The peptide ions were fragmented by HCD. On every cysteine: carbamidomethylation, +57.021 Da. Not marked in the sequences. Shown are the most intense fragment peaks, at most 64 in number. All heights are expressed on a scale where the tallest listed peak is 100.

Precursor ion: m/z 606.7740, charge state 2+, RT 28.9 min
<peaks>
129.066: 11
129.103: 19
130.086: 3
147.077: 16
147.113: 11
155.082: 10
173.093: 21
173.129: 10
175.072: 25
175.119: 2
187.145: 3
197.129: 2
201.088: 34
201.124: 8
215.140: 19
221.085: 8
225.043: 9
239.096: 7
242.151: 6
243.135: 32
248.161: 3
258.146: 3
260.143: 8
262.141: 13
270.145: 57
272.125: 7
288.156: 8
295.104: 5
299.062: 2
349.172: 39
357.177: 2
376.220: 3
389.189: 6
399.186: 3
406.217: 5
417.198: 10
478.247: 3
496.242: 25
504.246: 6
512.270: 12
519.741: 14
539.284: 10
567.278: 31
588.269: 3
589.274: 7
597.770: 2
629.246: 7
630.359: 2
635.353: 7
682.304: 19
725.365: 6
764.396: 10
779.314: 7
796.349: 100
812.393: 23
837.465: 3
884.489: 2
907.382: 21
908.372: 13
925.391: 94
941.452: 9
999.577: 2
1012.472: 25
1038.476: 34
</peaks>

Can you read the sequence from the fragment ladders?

The precursor ion at m/z 606.7740 carries charge 2+, so its neutral mass is 1211.533 Da.

With water plus a proton (19.018) as the starting point, the y ladder from the C-terminus reads:
y1 147.113: +128.095 = K
y2 262.141: +115.028 = D
y3 349.172: +87.031 = S
y4 496.242: +147.070 = F
y5 567.278: +71.036 = A
y6 682.304: +115.026 = D
y7 796.349: +114.045 = N
y8 925.391: +129.042 = E
y9 1038.476: +113.085 = L/I
Beyond the last y ion, up to the whole peptide (MH+): 174.06 = tentatively S + S

b ladder as read from the N-terminus, with a proton (1.007) as the base:
b2 175.072: +174.065 = tentatively S + S
b3 288.156: +113.084 = L/I
b4 417.198: +129.042 = E

That gives <174.065>LENDAFSDK; these steps do not settle the rest. I and L are not distinguished.

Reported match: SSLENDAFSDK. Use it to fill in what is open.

174.065 Da is SS, whose residues add up to 174.064.
Total: 1211.531 Da calculated, 1211.533 Da from the precursor.

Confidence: 99%
Marked peaks:
ion	m/z
y1-H2O	129.10
y1-NH3	130.09
a2	147.08
y1	147.11
int. SL-CO	173.13
b2	175.07
int. SL	201.12
int. LE-CO	215.14
int. LE	243.14
y2	262.14
b3-H2O	270.15
b3	288.16
y3	349.17
int. LEN	357.18
b4-H2O	399.19
b4	417.20
y4	496.24
y9²⁺	519.74
y5	567.28
parent-H2O²⁺	597.77
b6-NH3	629.25
y6	682.30
y7-NH3	779.31
y7	796.35
y8-H2O	907.38
y8-NH3	908.37
y8	925.39
y9	1038.48